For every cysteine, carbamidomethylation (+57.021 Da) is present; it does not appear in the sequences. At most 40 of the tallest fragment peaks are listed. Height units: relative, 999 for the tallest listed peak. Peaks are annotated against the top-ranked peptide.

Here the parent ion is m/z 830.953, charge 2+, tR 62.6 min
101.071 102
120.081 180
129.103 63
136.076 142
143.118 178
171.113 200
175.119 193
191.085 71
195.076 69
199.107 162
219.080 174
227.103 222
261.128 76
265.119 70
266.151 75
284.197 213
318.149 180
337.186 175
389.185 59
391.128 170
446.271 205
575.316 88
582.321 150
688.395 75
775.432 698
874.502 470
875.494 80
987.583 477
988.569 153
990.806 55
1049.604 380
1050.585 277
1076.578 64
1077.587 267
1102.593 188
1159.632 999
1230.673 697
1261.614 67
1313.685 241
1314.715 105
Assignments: y1 +R = 175.119; y4 +SLA = 446.271; y5 +E = 575.316; y6 +I = 688.395; y7 +S = 775.432; y8 +V = 874.502; y9 +I = 987.583; y11 +GD = 1159.632; y12 +A = 1230.673; b2 +LG = 171.113; b3 +I = 284.197; a2 = 143.118; int. M[Oxidation]A-CO = 191.085; int. M[Oxidation]A = 219.080; int. IM[Oxidation] = 261.128; int. GIM[Oxidation] = 318.149; int. GIM[Oxidation]A = 389.185; int. M[Oxidation]AGD = 391.128
Top candidate: LGIM[Oxidation]AGDIVSIESLAR
ID confidence: high
Monoisotopic mass: 1659.8866 Da
Backbone bonds with an ion: 11 of 15
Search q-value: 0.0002
Source protein: Peptidase M42 family protein (TPE_1889, S6A0T8)

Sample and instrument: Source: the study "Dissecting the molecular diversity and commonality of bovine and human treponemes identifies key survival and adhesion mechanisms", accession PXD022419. Sample details: organism: Treponema pedis; material: cell pellet. The digest was prepared with trypsin. Data were collected on Q Exactive.